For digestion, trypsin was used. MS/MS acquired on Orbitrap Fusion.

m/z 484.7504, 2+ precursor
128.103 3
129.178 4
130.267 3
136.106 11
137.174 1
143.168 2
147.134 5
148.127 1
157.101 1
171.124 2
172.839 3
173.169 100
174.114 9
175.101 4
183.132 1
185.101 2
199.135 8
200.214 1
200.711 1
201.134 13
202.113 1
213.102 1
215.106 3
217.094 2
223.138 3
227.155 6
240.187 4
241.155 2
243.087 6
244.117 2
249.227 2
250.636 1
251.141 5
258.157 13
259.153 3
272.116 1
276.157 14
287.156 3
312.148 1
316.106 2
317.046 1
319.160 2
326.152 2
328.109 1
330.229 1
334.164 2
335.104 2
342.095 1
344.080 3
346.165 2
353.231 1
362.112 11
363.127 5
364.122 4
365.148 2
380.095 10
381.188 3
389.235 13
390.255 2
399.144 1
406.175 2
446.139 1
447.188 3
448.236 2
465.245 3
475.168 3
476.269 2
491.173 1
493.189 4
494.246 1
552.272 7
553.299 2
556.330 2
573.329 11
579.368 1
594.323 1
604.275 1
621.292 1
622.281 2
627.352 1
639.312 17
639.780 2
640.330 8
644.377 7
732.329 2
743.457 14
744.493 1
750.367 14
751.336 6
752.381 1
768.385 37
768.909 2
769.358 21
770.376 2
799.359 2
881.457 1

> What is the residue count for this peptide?
Residue count: 8.

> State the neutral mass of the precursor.
967.486 Da [(m/z − 1.00728) × 2].

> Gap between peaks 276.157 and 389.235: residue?
A difference of 113.078 is observed; it matches leucine or isoleucine (L/I), residue mass 113.084.

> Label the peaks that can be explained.
- 768.385: y6
- 639.312: y5
- 276.157: y2
- 750.367: y6-H2O
- 389.235: y3
- 751.336: y6-NH3
- 622.281: y5-NH3
- 312.148: b3-H2O
- 881.457: y7

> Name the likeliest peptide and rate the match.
{"SLESYLEK": 0.99}

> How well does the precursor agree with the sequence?
The error is 0.0 ppm relative to the theoretical m/z of 484.7504.

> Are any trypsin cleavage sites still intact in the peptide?
No.

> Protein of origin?
Isoleucine--tRNA ligase (ileS, Q10YK7), residues 230 to 237.

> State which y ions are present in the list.
y2, y3, y5, y6 and y7.